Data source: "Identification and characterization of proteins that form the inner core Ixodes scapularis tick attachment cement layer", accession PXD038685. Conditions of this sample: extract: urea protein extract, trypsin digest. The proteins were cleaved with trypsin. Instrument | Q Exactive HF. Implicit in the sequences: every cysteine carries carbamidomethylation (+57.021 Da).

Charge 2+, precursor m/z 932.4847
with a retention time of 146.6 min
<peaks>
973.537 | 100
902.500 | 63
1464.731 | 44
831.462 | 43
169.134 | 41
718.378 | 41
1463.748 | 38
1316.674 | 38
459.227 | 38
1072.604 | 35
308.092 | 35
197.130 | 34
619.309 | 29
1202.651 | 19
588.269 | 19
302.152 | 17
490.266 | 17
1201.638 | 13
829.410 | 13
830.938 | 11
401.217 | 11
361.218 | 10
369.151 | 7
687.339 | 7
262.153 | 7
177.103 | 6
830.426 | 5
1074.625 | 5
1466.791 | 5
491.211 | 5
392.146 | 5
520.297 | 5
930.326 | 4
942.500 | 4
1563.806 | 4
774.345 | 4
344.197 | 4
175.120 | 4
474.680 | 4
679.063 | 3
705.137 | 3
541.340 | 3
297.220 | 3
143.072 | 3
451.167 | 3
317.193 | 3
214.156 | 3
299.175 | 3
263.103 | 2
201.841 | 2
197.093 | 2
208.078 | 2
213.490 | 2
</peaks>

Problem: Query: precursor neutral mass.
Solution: A neutral mass of 1862.955 Da follows from (m/z − 1.00728) × 2.

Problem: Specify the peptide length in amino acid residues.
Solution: Residues: 17.

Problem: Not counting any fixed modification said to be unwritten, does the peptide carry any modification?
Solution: No, none to report.

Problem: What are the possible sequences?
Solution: GFPVFDEVAALVEEVSR
Chance of being right: 0.99
Next best: none in contention

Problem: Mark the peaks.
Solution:
| m/z | ion |
|---|---|
| 175.120 | y1 |
| 262.153 | y2 |
| 361.218 | y3 |
| 490.266 | y4 |
| 619.309 | y5 |
| 718.378 | y6 |
| 831.462 | y7 |
| 902.500 | y8 |
| 973.537 | y9 |
| 1072.604 | y10 |
| 1201.638 | y11 |
| 1316.674 | y12 |
| 1463.748 | y13 |
| 302.152 | b3 |
| 401.217 | b4 |
| 344.197 | y3-NH3 |
| 774.345 | b7-H2O |
| 177.103 | a2 |
| 169.134 | int. PV-CO |
| 197.130 | int. PV |
| 263.103 | int. FD |
| 392.146 | int. FDE |
| 459.227 | int. PVFD |
| 588.269 | int. PVFDE |
| 687.339 | int. PVFDEV |
| 1202.651 | y11 iso1 |